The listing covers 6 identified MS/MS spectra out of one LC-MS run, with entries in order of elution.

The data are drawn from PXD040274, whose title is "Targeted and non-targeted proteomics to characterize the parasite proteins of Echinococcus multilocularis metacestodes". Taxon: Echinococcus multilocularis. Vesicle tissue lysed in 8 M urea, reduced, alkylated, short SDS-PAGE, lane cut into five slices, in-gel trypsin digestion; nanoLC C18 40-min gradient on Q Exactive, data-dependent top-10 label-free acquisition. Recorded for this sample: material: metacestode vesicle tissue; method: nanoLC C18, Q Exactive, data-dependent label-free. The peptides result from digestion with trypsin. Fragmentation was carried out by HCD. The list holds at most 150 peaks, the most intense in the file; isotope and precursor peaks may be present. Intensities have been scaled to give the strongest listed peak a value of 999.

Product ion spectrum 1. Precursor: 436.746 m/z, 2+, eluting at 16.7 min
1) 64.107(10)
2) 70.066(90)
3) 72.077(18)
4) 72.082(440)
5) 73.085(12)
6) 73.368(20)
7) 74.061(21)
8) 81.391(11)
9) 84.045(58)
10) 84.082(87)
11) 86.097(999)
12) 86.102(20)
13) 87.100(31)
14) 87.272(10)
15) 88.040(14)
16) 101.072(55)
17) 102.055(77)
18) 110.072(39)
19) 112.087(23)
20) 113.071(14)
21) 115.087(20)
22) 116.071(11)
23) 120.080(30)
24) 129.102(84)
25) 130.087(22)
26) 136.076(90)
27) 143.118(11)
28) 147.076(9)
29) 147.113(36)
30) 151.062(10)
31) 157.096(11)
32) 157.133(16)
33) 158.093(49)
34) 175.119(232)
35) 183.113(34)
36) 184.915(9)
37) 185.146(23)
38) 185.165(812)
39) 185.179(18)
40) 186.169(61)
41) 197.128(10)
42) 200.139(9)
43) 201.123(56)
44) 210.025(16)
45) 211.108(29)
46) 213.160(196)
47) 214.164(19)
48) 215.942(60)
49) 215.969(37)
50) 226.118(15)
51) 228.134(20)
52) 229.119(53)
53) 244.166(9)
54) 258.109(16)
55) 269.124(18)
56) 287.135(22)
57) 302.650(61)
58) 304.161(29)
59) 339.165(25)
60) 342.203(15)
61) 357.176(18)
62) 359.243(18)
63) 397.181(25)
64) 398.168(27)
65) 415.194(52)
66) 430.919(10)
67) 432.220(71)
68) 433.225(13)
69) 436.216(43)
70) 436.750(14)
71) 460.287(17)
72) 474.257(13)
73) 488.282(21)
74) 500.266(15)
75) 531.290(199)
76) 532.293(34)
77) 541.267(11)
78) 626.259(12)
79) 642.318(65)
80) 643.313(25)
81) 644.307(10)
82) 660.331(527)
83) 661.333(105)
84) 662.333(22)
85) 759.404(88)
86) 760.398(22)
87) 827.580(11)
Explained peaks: V immonium at 72.08 | V immonium iso1 at 73.09 | E-H2O immonium at 84.05 | L/I immonium at 86.10 | L/I immonium iso1 at 87.10 | Q immonium at 101.07 | E immonium at 102.06 | R-NH3 immonium at 112.09 | y(1)-NH3 at 158.09 | y(1) at 175.12 | a(2) at 185.17 | a(2) iso1 at 186.17 | int VQ-CO at 200.14 | int VE-CO at 201.12 | int VE-H2O at 211.11 | b(2) at 213.16 | b(2) iso1 at 214.16 | int VQ at 228.13 | int VE at 229.12 | int QE at 258.11 | y(2)-NH3 at 287.14 | y(2) at 304.16 | int EVQ-H2O at 339.17 | b(3) at 342.20 | int EVQ at 357.18 | y(3)-NH3 at 415.19 | y(3) at 432.22 | y(3) iso1 at 433.23 | y(4) at 531.29 | y(4) iso1 at 532.29 | y(5)-H2O at 642.32 | y(5) at 660.33 | y(5) iso1 at 661.33 | y(5) iso2 at 662.33 | y(6) at 759.40
Candidates, best first:
- LVEVQER | 99%
Modified residues: none | Elemental formula: C37H65N11O13 | Organism: Echinococcus multilocularis

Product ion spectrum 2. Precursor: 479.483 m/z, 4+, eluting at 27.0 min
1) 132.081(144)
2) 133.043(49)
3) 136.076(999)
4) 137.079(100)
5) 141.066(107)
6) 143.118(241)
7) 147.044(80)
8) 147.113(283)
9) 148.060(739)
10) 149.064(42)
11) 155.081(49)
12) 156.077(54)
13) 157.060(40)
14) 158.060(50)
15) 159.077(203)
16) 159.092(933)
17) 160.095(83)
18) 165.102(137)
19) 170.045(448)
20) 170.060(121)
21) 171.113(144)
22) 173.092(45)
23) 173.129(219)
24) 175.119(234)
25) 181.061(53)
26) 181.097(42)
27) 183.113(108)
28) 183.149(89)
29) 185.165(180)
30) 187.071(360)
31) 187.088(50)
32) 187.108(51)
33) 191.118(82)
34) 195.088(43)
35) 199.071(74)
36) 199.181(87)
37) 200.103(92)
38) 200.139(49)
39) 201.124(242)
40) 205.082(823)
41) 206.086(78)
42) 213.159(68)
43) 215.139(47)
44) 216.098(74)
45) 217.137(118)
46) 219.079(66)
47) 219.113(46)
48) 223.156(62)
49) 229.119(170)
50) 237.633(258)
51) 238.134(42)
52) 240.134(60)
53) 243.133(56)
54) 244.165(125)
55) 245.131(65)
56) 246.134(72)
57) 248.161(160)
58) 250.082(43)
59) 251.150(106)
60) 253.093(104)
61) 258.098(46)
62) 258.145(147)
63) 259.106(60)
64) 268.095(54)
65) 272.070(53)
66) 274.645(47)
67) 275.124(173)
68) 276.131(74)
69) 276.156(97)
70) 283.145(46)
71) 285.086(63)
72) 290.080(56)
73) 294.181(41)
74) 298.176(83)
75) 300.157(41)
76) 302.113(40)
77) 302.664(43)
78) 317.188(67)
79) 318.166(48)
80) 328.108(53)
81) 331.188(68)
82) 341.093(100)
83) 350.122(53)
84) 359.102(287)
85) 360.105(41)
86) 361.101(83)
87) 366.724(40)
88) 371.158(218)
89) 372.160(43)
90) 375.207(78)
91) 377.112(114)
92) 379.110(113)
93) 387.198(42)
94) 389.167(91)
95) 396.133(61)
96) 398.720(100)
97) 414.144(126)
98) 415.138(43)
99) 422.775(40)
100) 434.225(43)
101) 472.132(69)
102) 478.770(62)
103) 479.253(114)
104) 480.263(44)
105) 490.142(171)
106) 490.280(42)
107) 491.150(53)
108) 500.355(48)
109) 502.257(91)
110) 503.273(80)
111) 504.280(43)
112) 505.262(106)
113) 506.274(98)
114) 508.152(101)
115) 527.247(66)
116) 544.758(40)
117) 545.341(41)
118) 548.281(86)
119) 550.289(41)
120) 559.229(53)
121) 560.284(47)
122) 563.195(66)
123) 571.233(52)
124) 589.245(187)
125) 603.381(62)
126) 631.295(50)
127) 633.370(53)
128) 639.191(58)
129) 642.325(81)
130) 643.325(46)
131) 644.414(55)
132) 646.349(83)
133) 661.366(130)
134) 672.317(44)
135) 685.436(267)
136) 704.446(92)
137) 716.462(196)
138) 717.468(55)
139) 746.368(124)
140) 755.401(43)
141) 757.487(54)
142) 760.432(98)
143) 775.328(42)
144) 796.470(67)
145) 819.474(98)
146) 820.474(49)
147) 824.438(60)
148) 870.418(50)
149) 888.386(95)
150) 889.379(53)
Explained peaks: y(1) at 147.11 | W immonium at 159.09 | W immonium iso1 at 160.10 | b(3)++ at 195.09 | y(2) at 248.16 | b(2) at 275.12 | b(3)-H2O at 371.16 | b(3)-H2O iso1 at 372.16 | b(3) at 389.17 | y(4) at 434.23 | b(4) at 502.26 | y(5) at 505.26 | b(5) at 631.30 | y(6) at 642.33 | y(6) iso1 at 643.33 | y(7) at 755.40 | y(8) at 870.42
Candidates, best first:
- HHNIEWDLDLHAGETK | 90%
Modified residues: none | Elemental formula: C84H123N25O27 | Organism: Echinococcus multilocularis
Probably co-isolated: EC[Carbamidomethyl]SMMLGE (2+), giving y(1) at 148.06 | y(2) at 205.08 | b(2) at 290.08 | y(3) at 318.17 | b(3) at 377.11 | b(4) at 508.15 | b(5) at 639.19

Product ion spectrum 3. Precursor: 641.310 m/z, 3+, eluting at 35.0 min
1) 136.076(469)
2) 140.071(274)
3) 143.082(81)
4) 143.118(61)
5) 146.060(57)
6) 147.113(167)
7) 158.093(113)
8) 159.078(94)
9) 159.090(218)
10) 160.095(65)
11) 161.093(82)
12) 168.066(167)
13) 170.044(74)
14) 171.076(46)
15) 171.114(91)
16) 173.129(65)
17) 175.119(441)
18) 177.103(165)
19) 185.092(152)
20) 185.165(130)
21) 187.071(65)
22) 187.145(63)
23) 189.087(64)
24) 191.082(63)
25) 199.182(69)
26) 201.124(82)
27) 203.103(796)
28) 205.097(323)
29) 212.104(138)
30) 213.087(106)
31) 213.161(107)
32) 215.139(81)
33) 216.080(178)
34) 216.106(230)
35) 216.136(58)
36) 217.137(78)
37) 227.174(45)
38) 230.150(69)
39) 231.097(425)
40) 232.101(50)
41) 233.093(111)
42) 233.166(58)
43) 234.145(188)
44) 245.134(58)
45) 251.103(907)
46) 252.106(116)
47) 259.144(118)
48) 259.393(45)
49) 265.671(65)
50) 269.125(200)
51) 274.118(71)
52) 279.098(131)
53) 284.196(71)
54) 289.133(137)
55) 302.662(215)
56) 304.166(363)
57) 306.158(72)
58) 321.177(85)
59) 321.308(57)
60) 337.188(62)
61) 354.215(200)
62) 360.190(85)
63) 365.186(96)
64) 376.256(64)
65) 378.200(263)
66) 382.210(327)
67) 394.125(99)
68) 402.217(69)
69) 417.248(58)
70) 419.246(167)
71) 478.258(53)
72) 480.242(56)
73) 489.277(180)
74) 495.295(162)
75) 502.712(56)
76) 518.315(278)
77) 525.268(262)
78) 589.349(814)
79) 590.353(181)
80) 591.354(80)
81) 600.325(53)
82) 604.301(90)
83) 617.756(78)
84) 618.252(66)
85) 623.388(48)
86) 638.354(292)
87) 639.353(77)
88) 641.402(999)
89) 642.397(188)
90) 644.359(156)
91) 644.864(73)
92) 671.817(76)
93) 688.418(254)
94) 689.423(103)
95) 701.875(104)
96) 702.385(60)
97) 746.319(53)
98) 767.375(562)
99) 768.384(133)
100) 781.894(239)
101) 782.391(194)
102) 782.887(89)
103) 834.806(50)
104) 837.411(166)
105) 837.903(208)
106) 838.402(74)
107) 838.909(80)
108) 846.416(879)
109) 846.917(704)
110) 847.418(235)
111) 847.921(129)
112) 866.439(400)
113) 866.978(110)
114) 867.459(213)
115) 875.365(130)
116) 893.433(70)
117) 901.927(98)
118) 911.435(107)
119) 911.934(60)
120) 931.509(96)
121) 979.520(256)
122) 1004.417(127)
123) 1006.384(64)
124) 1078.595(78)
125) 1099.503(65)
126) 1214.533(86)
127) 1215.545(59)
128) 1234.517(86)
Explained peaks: y(1)-NH3 at 158.09 | y(1) at 175.12 | a(2) at 203.10 | b(2)-H2O at 213.09 | b(2) at 231.10 | b(2) iso1 at 232.10 | int AVL at 284.20 | y(2)-NH3 at 289.13 | y(2) at 306.16 | y(3)-NH3 at 402.22 | y(3) at 419.25 | y(4) at 518.32 | y(5) at 589.35 | y(5) iso1 at 590.35 | y(5) iso2 at 591.35 | b(10)++ at 617.76 | b(10)++ iso1 at 618.25 | y(11)++ at 644.36 | y(11)++ iso1 at 644.86 | y(6) at 688.42 | y(6) iso1 at 689.42 | y(12)++ at 701.88 | y(13)++ at 781.89 | y(13)++ iso1 at 782.39 | y(13)++ iso2 at 782.89 | y(14)-H2O++ at 837.41 | y(14)-NH3++ at 837.90 | y(14)-NH3++ iso1 at 838.40 | y(14)-NH3++ iso2 at 838.91 | y(14)++ at 846.42 | y(14)++ iso1 at 846.92 | y(14)++ iso2 at 847.42 | y(14)++ iso3 at 847.92 | y(15)-H2O++ at 901.93 | y(8) at 931.51 | b(10) at 1234.52
Candidates, best first:
- TEEC[Carbamidomethyl]DRLSNEVAVLMR | 99%
Modified residues: carbamidomethylation on C4 | Elemental formula: C77H132N24O29S2 | Organism: Echinococcus multilocularis
Probably co-isolated: DYDWKDSNMELFGSSK (3+), giving y(1) at 147.11 | y(2) at 234.15 | b(2) at 279.10 | y(3) at 321.18 | y(4) at 378.20 | b(3) at 394.13 | y(5) at 525.27 | y(6) at 638.35 | y(11) at 1214.53

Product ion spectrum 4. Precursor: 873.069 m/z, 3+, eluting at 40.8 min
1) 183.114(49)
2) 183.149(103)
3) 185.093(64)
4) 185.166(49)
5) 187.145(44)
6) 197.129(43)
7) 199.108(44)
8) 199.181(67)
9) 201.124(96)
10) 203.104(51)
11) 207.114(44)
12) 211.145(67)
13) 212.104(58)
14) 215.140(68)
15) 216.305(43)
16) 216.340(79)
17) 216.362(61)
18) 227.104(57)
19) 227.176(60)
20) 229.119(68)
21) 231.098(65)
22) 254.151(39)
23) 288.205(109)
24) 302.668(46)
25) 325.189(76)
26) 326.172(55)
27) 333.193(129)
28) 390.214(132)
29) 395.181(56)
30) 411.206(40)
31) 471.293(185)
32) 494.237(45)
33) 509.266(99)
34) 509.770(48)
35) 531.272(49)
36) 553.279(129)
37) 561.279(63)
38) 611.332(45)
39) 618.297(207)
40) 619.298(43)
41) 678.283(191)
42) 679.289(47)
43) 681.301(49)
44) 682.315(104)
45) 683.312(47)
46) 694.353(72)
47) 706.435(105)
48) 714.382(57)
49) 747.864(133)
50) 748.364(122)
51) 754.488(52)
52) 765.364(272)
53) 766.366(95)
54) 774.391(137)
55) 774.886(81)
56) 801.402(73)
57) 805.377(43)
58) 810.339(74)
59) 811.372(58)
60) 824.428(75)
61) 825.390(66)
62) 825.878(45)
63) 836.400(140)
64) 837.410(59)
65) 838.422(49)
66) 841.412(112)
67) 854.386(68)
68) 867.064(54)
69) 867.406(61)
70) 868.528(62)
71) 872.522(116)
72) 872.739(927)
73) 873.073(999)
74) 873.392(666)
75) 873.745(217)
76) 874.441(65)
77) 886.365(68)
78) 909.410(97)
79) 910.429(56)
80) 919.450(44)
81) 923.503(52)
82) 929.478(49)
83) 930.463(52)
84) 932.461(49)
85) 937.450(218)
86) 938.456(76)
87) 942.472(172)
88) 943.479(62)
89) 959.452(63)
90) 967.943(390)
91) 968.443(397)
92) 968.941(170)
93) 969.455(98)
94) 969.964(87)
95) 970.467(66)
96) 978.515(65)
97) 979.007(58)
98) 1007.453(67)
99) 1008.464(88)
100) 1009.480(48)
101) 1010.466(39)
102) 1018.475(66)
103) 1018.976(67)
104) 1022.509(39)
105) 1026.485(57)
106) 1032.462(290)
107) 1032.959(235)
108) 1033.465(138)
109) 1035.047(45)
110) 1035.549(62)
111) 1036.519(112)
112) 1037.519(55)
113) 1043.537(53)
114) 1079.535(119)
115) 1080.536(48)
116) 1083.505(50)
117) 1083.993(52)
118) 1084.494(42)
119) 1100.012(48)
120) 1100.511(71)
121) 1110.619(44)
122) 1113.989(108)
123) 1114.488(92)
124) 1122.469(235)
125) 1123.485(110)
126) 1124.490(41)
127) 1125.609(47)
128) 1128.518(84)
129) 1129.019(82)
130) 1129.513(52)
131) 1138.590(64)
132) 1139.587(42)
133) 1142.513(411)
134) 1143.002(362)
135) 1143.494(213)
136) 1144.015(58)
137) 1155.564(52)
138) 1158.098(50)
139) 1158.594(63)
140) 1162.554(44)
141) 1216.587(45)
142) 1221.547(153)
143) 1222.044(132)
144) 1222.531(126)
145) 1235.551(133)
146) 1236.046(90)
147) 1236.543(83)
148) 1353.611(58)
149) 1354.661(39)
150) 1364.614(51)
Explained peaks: y(3) at 390.21 | y(5) at 561.28 | y(6) at 618.30 | y(6) iso1 at 619.30 | y(7) at 765.36 | y(7) iso1 at 766.37 | y(15)++ at 774.39 | y(15)++ iso1 at 774.89 | y(8) at 836.40 | y(8) iso1 at 837.41 | precursor-H2O+++ at 867.06 | precursor-H2O+++ iso1 at 867.41 | precursor+++ at 873.07 | b(8) at 886.37 | y(9)-H2O at 919.45 | y(9) at 937.45 | y(9) iso1 at 938.46 | y(10) at 1036.52 | y(10) iso1 at 1037.52 | y(23)-NH3++ at 1221.55 | y(23)-NH3++ iso1 at 1222.04
Candidates, best first:
- SATDFSNYPSPPMSVVTAFGGNSQR | 90%
Modified residues: none | Elemental formula: C113H169N31O39S | Organism: Echinococcus multilocularis
Probably co-isolated: YNREDSLEDLERELGDEYGWK (3+), giving y(2) at 333.19 | y(4) at 553.28 | b(5) at 678.28 | b(9) at 1122.47 | b(10) at 1235.55

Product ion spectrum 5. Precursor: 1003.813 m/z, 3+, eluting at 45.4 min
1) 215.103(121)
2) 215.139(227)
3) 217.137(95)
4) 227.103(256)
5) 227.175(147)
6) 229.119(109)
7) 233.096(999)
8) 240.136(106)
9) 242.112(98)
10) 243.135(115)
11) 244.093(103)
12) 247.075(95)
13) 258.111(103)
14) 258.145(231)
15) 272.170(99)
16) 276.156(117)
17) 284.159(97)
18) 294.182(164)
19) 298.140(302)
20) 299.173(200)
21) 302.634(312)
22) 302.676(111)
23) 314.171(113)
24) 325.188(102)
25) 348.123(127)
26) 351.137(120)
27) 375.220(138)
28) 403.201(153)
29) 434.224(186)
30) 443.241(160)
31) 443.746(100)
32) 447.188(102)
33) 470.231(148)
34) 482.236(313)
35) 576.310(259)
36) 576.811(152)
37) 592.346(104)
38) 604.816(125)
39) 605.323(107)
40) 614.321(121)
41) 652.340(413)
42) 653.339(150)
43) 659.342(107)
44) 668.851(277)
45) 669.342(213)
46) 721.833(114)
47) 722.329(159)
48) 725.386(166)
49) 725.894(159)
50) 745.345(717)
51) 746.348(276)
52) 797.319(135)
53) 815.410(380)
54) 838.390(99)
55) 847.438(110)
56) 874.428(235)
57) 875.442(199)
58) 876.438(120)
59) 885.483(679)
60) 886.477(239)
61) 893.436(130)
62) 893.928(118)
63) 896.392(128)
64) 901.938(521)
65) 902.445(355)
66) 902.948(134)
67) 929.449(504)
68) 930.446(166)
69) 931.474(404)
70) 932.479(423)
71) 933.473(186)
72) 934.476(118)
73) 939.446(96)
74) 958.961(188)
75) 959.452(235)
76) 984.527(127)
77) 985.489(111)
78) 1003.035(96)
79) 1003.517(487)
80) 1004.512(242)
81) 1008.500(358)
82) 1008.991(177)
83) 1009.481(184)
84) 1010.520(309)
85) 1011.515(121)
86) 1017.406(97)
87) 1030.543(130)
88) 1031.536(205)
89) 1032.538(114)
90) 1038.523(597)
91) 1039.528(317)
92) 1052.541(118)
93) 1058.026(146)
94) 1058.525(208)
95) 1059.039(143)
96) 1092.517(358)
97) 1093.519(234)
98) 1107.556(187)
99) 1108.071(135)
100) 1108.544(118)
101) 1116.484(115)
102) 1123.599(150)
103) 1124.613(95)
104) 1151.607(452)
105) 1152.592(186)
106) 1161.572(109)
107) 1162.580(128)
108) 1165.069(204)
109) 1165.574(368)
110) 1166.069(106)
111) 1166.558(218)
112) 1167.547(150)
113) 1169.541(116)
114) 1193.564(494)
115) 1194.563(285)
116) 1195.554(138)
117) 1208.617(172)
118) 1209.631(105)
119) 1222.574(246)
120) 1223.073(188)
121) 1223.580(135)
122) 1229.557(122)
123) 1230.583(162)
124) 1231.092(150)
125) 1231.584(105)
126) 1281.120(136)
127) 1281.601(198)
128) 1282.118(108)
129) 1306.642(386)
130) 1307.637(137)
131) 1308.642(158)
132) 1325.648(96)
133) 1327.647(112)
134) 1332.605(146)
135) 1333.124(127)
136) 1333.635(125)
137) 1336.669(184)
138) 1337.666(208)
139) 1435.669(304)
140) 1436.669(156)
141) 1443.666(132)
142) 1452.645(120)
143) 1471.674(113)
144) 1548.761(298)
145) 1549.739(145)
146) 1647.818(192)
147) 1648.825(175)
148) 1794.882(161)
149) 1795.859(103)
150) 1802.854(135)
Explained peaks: b(2) at 233.10 | int IGS-H2O at 240.14 | int IGS at 258.15 | b(4) at 403.20 | int YGPE at 447.19 | y(4) at 482.24 | y(6) at 652.34 | y(6) iso1 at 653.34 | b(13)-H2O++ at 722.33 | y(7) at 815.41 | y(8) at 929.45 | y(8) iso1 at 930.45 | y(9) at 1092.52 | y(9) iso1 at 1093.52 | y(10) at 1193.56 | y(10) iso1 at 1194.56 | y(21)++ at 1222.57 | y(21)++ iso1 at 1223.07 | y(21)++ iso2 at 1223.58 | y(11) at 1306.64 | y(11) iso1 at 1307.64 | y(11) iso2 at 1308.64 | y(23)++ at 1332.61 | y(12) at 1435.67 | y(12) iso1 at 1436.67 | y(13) at 1548.76 | y(14) at 1647.82 | y(14) iso1 at 1648.83 | y(15) at 1794.88
Candidates, best first:
- TMIGYGPEDNHFVLELTYNYGIGSYR | 99%
Modified residues: none | Elemental formula: C137H197N33O42S | Organism: Echinococcus multilocularis

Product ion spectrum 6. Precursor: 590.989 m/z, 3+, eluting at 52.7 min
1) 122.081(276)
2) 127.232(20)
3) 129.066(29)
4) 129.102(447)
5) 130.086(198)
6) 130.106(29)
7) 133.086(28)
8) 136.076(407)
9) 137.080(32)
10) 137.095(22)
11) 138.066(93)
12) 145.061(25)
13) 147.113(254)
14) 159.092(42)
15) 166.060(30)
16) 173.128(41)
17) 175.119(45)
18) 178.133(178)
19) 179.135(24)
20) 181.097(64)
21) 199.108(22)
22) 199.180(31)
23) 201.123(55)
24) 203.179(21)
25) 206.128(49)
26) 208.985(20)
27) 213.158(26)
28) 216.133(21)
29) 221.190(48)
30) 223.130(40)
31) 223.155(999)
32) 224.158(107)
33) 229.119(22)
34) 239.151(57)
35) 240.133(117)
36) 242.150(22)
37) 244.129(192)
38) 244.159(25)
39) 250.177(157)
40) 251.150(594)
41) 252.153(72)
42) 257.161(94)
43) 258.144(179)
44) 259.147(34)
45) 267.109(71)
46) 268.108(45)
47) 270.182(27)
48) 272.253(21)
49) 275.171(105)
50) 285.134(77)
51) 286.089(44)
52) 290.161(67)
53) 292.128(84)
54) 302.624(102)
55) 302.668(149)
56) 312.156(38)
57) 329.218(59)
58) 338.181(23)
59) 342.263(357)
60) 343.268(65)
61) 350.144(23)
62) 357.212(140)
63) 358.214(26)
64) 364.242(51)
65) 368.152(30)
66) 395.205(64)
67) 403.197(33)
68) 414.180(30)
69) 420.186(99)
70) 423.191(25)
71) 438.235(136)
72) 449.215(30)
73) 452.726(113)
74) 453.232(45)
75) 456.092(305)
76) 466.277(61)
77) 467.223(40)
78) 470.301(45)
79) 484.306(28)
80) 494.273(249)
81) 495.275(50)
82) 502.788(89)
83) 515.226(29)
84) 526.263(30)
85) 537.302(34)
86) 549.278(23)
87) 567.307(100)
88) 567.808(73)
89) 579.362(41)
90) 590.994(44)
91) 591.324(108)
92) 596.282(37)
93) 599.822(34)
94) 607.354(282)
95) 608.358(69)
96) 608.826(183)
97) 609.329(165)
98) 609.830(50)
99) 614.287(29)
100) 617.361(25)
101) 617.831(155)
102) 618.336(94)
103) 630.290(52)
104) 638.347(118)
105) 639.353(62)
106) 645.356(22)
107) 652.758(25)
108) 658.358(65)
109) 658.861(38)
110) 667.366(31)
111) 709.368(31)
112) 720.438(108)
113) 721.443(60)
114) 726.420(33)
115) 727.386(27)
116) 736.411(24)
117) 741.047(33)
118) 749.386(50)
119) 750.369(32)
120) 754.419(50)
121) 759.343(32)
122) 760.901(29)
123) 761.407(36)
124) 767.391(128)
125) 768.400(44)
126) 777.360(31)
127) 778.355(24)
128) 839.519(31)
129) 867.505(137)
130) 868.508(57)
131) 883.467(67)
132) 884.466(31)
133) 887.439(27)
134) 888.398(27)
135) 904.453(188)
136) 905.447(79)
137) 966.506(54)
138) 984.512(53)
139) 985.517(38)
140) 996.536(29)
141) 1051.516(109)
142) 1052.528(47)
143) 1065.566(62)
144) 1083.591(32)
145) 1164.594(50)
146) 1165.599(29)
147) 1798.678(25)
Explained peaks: y(1)-H2O at 129.10 | y(1)-NH3 at 130.09 | y(1)-H2O iso1 at 130.11 | Y immonium at 136.08 | Y immonium iso1 at 137.08 | int SG at 145.06 | y(1) at 147.11 | int IS-CO at 173.13 | int IS at 201.12 | int VI at 213.16 | a(2) at 223.16 | a(2) iso1 at 224.16 | int SGV at 244.13 | b(2) at 251.15 | b(2) iso1 at 252.15 | y(2)-H2O at 257.16 | y(2)-NH3 at 258.14 | y(2)-NH3 iso1 at 259.15 | int HE at 267.11 | int GVI at 270.18 | y(2) at 275.17 | int FH at 285.13 | int YQ at 292.13 | b(3) at 338.18 | int ISGV at 357.21 | int ISGV iso1 at 358.21 | b(4) at 395.21 | y(3) at 438.24 | y(7)++ at 452.73 | y(7)++ iso1 at 453.23 | a(5) at 466.28 | int HETV at 467.22 | b(5) at 494.27 | b(5) iso1 at 495.28 | b(9)++ at 502.79 | int FHET at 515.23 | y(8)++ at 526.26 | y(4) at 537.30 | b(10)++ at 567.31 | b(10)++ iso1 at 567.81 | a(6) at 579.36 | b(6) at 607.35 | b(6) iso1 at 608.36 | b(11)-H2O++ at 608.83 | b(11)-H2O++ iso1 at 609.33 | b(11)-H2O++ iso2 at 609.83 | b(11)++ at 617.83 | b(11)++ iso1 at 618.34 | y(5) at 638.35 | y(5) iso1 at 639.35 | b(12)-H2O++ at 658.36 | b(12)-H2O++ iso1 at 658.86 | b(12)++ at 667.37 | b(7) at 720.44 | b(7) iso1 at 721.44 | y(6)-H2O at 749.39 | y(6)-NH3 at 750.37 | y(13)++ at 760.90 | y(13)++ iso1 at 761.41 | y(6) at 767.39 | y(6) iso1 at 768.40 | b(8) at 867.51 | b(8) iso1 at 868.51 | y(7) at 904.45 | y(8) at 1051.52 | y(9) at 1164.59 | y(9) iso1 at 1165.60
Candidates, best first:
- HISGVILFHETVYQK | 99%
Modified residues: none | Elemental formula: C83H127N21O22